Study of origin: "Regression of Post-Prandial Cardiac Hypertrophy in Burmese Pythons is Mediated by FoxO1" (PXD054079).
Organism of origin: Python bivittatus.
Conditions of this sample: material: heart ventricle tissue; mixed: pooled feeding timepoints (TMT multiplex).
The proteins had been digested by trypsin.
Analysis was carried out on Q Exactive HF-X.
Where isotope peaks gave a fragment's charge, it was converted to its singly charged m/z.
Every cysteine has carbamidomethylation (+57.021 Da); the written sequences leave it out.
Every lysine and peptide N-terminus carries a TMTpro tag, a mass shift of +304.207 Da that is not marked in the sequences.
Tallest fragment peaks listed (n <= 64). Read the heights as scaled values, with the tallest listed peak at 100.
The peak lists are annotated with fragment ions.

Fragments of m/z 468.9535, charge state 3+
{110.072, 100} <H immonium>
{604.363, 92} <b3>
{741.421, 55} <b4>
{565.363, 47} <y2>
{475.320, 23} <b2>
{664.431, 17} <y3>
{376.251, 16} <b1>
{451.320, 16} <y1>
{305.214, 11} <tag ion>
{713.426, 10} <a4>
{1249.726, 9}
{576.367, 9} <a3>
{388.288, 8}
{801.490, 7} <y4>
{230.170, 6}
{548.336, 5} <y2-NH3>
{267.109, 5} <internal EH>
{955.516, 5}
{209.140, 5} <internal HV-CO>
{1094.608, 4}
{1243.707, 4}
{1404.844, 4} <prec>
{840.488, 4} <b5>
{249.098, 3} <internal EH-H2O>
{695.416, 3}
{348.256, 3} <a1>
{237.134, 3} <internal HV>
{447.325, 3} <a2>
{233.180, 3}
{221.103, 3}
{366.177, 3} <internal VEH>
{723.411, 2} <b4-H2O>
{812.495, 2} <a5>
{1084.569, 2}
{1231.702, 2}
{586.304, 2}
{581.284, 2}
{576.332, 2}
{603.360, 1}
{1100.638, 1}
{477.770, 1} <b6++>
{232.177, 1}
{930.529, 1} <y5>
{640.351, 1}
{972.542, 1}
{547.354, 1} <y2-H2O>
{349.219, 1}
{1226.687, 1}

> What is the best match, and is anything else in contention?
{"AVEHVNK": "confident"}

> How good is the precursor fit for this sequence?
The deviation from the calculated m/z of 468.9533 is +0.3 ppm.

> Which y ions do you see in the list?
y1, y2, y3, y4 and y5.

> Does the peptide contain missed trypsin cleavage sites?
None present.

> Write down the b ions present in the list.
b1, b2, b3, b4, b5 and b6.